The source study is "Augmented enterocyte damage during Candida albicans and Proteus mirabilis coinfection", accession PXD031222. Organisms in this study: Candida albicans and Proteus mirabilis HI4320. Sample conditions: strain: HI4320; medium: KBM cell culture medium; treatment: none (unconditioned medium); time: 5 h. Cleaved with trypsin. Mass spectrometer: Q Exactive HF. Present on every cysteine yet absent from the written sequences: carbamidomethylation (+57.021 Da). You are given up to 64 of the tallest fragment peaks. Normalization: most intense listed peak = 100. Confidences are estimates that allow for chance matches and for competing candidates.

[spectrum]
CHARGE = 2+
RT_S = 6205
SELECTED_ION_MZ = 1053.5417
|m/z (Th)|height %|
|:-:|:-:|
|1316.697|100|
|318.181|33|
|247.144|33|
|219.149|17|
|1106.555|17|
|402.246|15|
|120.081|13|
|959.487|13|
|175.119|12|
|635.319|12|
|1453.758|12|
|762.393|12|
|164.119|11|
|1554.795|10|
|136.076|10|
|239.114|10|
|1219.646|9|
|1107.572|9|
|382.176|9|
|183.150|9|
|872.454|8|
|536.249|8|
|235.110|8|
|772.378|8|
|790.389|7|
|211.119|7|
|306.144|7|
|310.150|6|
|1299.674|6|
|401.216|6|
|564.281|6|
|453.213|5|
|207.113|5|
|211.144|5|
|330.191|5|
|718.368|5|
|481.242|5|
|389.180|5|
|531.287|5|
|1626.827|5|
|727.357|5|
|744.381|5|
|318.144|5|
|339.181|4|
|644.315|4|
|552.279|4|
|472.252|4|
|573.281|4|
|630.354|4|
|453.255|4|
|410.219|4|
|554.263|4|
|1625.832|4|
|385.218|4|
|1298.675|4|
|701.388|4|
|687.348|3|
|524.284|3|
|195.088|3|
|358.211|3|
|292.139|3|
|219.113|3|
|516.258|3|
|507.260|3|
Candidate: VFAYATHPIFSGNAVENIR
Conf.: very strong
Other contenders: none in contention
Mods: none
Elemental formula: C97H144N26O27
Monoisotopic mass: 2105.0694 Da
Mass error: -0.3 ppm
Bonds covered: 15 of 18
Protein match: Ribose-phosphate pyrophosphokinase (prsA, B4EVR3)
Residues: 244-262
Organism: Proteus mirabilis
Precursor neutral mass: 2105.069 Da
Annotation: 175.119 -> y1 +R; 402.246 -> y3 +NI; 531.287 -> y4 +E; 630.354 -> y5 +V; 701.388 -> y6 +A; 872.454 -> y8 +GN; 959.487 -> y9 +S; 1106.555 -> y10 +F; 1219.646 -> y11 +I; 1316.697 -> y12 +P; 1453.758 -> y13 +H; 1554.795 -> y14 +T; 1625.832 -> y15 +A; 247.144 -> b2 +VF; 318.181 -> b3 +A; 481.242 -> b4 +Y; 552.279 -> b5 +A; 790.389 -> b7 +TH; 385.218 -> y3-NH3; 1298.675 -> y12-H2O; 1299.674 -> y12-NH3; 718.368 -> y13-H2O 2+; 635.319 -> b6-H2O; 772.378 -> b7-H2O; 219.149 -> a2; 524.284 -> a5; 762.393 -> a7; 183.150 -> int(PI-CO); 211.119 -> int(TH-CO); 211.144 -> int(PI); 219.113 -> int(FA); 239.114 -> int(TH); 292.139 -> int(ATH-H2O); 306.144 -> int(AYA); 310.150 -> int(ATH); 358.211 -> int(PIF); 382.176 -> int(FAY); 453.213 -> int(FAYA); 120.081 -> immonium F; 136.076 -> immonium Y; 1626.827 -> y15 isotope